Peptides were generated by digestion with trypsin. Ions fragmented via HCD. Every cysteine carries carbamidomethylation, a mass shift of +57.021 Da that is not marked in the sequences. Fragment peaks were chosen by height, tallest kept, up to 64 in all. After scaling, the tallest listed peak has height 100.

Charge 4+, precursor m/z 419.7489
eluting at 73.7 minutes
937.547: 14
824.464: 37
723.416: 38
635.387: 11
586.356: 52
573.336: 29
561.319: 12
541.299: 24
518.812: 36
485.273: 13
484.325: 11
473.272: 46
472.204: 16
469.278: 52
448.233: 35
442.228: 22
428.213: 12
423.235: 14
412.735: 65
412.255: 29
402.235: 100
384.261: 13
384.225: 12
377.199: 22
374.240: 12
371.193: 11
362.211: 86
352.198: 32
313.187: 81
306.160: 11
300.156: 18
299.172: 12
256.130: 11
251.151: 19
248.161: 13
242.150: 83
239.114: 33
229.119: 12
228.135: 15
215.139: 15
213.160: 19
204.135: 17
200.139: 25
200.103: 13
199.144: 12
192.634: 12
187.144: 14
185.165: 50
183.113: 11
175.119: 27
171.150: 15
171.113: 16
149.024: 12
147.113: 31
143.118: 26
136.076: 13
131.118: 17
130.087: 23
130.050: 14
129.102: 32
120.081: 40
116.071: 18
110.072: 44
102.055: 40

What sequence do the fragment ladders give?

Neutral precursor mass: 1674.966 Da, from m/z 419.7489 at charge 4+.

y ions in order from the C-terminus, measured from water plus a proton (19.018):
y1 147.113: +128.095 = K
y2 248.161: +101.048 = T
y4 402.235: +154.074 = perhaps G + P (order unknown)
y5 473.272: +71.037 = A
y6 586.356: +113.084 = L/I
y7 723.416: +137.060 = H
y8 824.464: +101.048 = T
y9 937.547: +113.083 = L/I
The gap from the last y ion to the whole peptide (MH+) is 738.43, which corresponds to a gap, left open

The b series goes from the N-terminus, and its starting value is a proton (1.007):
b2 242.150: +241.143 = perhaps L/I + Q (order unknown)
b3 313.187: +71.037 = A
b4 412.255: +99.068 = V
b5 541.299: +129.044 = E

From b 541.299, y 937.547 and the neutral mass: 198.14 = tentatively V + V

Putting the steps together: [241.143]AVE[198.14]LTHLA[154.074]TK. This is not a full sequence. Read L as L or I.

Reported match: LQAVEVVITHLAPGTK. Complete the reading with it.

241.143 = LQ (calculated 241.143)
198.14 = VV (calculated 198.137)
154.074 = PG (calculated 154.074)
The peptide's calculated mass is 1674.967 Da.

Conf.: 99%
Ions assigned: 102.06 is E immonium, 110.07 is H immonium, 116.07 is y2-NH3²⁺, 129.10 is y1-H2O, 130.09 is y1-NH3, 143.12 is internal AV-CO, 147.11 is y1, 171.11 is internal AV, 171.15 is internal VV-CO, 185.17 is internal VI-CO, 187.14 is internal IT-CO, 199.14 is internal VV, 200.10 is internal QA, 213.16 is internal VI, 215.14 is internal IT, 228.14 is y5-H2O²⁺, 229.12 is internal VE, 239.11 is internal TH, 242.15 is b2, 248.16 is y2, 251.15 is internal HL, 256.13 is internal PGT, 299.17 is internal QAV, 300.16 is internal AVE, 313.19 is b3, 352.20 is internal ITH, 362.21 is y7²⁺, 384.23 is y4-H2O, 384.26 is a4, 402.24 is y4, 412.26 is b4, 412.74 is y8²⁺, 423.24 is internal THLA, 428.21 is internal QAVE, 469.28 is y9²⁺, 473.27 is y5, 518.81 is y10²⁺, 541.30 is b5, 586.36 is y6, 723.42 is y7, 824.46 is y8, 937.55 is y9